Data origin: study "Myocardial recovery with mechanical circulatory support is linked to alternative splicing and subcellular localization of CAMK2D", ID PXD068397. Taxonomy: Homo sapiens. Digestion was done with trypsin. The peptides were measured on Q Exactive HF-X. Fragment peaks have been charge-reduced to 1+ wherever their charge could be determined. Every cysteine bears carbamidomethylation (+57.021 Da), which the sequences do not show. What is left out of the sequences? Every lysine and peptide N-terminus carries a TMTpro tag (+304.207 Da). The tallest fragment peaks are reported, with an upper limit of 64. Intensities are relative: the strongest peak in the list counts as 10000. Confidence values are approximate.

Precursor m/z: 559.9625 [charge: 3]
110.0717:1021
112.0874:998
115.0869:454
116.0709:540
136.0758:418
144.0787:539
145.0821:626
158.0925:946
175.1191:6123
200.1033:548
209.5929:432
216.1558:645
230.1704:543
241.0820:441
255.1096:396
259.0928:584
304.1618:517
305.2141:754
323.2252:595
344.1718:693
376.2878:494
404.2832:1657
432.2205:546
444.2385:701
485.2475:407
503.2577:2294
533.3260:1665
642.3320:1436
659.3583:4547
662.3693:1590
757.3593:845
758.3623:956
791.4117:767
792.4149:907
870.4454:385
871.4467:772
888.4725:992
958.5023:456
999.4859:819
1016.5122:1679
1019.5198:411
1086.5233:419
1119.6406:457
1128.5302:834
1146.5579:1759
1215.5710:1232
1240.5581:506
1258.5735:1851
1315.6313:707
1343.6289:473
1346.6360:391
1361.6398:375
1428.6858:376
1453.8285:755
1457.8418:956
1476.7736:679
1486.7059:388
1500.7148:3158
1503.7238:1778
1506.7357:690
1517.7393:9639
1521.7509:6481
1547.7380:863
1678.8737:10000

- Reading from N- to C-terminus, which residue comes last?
  That is arginine (R).

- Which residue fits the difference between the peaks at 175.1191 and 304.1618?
  They sit 129.0427 apart, and that matches glutamate (E) (residue mass 129.0426).

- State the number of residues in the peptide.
  It contains 11 residues.

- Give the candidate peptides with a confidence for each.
  VEEELDRAQER (prob. 99%)

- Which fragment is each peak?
  Imm-R-NH3 112.0874; y(1)-NH3 158.0925; y(1) 175.1191; y(2) 304.1618; cleaved tag 305.2141; a(1) 376.2878; b(1) 404.2832; y(3) 432.2205; y(7)^2 444.2385; y(4)-H2O 485.2475; y(4) 503.2577; b(2) 533.3260; y(5)-NH3 642.3320; y(5) 659.3583; b(3) 662.3693; y(6)-NH3 757.3593; b(4) 791.4117; y(7)-NH3 870.4454; y(8)-NH3 999.4859; y(8) 1016.5122; b(6) 1019.5198; y(9)-NH3 1128.5302

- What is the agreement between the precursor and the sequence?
  That is an error of +0.2 ppm, since the calculated m/z is 559.9624.

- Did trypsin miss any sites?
  1 left uncut: after R7.

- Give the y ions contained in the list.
  y1, y2, y3, y4, y5, y7 and y8.